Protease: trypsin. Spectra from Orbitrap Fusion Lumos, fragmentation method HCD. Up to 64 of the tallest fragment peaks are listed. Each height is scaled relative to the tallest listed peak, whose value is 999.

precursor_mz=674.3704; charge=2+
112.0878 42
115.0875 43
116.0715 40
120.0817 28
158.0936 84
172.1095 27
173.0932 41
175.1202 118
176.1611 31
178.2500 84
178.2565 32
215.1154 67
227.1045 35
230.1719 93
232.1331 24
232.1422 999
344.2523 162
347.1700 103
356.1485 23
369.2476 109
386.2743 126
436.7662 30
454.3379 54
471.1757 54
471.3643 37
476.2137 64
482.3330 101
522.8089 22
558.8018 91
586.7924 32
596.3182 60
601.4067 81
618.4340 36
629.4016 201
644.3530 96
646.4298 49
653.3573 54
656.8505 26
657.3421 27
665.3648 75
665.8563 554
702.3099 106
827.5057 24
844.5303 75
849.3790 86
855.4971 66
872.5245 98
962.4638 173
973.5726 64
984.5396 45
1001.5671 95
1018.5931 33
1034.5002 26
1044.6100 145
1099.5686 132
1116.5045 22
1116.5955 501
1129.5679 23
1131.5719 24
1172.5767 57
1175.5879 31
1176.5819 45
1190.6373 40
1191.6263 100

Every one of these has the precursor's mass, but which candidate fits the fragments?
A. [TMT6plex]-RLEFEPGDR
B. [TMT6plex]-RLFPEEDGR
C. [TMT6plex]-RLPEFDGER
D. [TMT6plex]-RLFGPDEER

Answer: B
Matched b and y fragment ions: 6 for A, 14 for B, 7 for C and 6 for D.

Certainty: 0.99
Matched peaks:
175.1202 y1
232.1422 y2
347.1700 y3
476.2137 y4
702.3099 y6
849.3790 y7
962.4638 y8
386.2743 b1
646.4298 b3
872.5245 b5
436.7662 b5++
1001.5671 b6
1116.5955 b7
558.8018 b7++
158.0936 y1-NH3
215.1154 y2-NH3
482.3330 b2-NH3
629.4016 b3-NH3
855.4971 b5-NH3
984.5396 b6-NH3
1099.5686 b7-NH3
471.3643 a2
618.4340 a3
844.5303 a5
973.5726 a6
665.3648 parent-H2O++
665.8563 parent-NH3++
227.1045 internal PE
356.1485 internal PEE
471.1757 internal PEED
112.0878 imm. R-NH3
120.0817 imm. F
230.1719 tag ion